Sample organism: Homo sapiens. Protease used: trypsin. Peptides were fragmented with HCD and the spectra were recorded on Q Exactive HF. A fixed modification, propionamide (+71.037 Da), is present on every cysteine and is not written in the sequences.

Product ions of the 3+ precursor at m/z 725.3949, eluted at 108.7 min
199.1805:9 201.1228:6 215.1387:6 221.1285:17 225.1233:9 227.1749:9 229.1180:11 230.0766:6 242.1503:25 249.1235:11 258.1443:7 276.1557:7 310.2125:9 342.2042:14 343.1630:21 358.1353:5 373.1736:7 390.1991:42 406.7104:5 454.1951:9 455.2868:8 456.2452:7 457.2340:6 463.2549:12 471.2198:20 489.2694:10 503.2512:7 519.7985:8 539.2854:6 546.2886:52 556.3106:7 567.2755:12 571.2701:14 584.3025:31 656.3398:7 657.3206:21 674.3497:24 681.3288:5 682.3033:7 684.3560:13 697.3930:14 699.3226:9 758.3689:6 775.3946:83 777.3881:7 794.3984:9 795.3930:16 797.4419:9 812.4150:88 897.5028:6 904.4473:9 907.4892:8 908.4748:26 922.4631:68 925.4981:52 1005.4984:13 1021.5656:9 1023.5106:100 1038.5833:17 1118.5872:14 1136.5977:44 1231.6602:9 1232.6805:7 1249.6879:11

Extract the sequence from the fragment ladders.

The precursor, m/z 725.3949 with charge state 3+, has neutral mass 2173.163 Da.

y series, C-terminal residue first, counted from water plus a proton (19.018):
y2 276.1557: +257.1379 = maybe E + K, or R + T; order not shown
y3 390.1991: +114.0434 = N
y4 489.2694: +99.0703 = V
y5 546.2886: +57.0192 = G
y6 674.3497: +128.0611 = Q
y7 775.3946: +101.0449 = T
y8 922.4631: +147.0685 = F
y9 1023.5106: +101.0475 = T
y10 1136.5977: +113.0871 = L/I
y11 1249.6879: +113.0902 = L/I
Mass difference, last y ion to MH+: 924.48 = a stretch that the mass alone does not identify

Series: b; read from: N-terminus; start: a proton (1.007):
b2 242.1503: +241.1430 = maybe L/I + Q; order not shown
b4 471.2198: +229.0695 = maybe D + N; order not shown
b5 584.3025: +113.0827 = L/I
b6 697.3930: +113.0905 = L/I
b7 812.4150: +115.0220 = D
b8 925.4981: +113.0831 = L/I
b9 1038.5833: +113.0852 = L/I

Combined: [gap 241.1430][gap 229.0695]LLDLLLTFTQGVN[gap 257.1379]. These steps give only the mass of each gap. I and L are not distinguished.

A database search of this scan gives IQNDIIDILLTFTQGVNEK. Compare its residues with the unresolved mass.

IQ accounts for the 241.1430 gap (calc. 241.143).
ND accounts for the 229.0695 gap (calc. 229.070).
EK accounts for the 257.1379 gap (calc. 257.138).
Its calculated mass is 2173.163 Da, and the precursor gives 2173.163.

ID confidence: 99%
Ions assigned:
1023.5106 → y9
812.4150 → b7
775.3946 → y7
922.4631 → y8
925.4981 → b8
546.2886 → y5
1136.5977 → y10
390.1991 → y3
584.3025 → b5
908.4748 → b8-NH3
242.1503 → b2
674.3497 → y6
657.3206 → y6-NH3
343.1630 → int. NDI
471.2198 → b4
1038.5833 → b9
221.1285 → int. TF-CO
795.3930 → b7-NH3
697.3930 → b6
1118.5872 → y10-H2O
342.2042 → int. DII
1005.4984 → y9-H2O
463.2549 → int. LTFT
567.2755 → b5-NH3
249.1235 → int. TF
1249.6879 → y11
229.1180 → int. DI
489.2694 → y4
794.3984 → b7-H2O
227.1749 → int. II
1021.5656 → b9-NH3
454.1951 → b4-NH3
199.1805 → int. II-CO
225.1233 → b2-NH3
1231.6602 → y11-H2O
904.4473 → y8-H2O
455.2868 → int. IIDI
907.4892 → b8-H2O
373.1736 → y3-NH3
456.2452 → int. NDII
276.1557 → y2
258.1443 → y2-H2O
503.2512 → y9-H2O^2
556.3106 → a5
656.3398 → y6-H2O
215.1387 → int. LT
230.0766 → int. ND
897.5028 → a8
201.1228 → int. DI-CO
758.3689 → y7-NH3
358.1353 → int. QND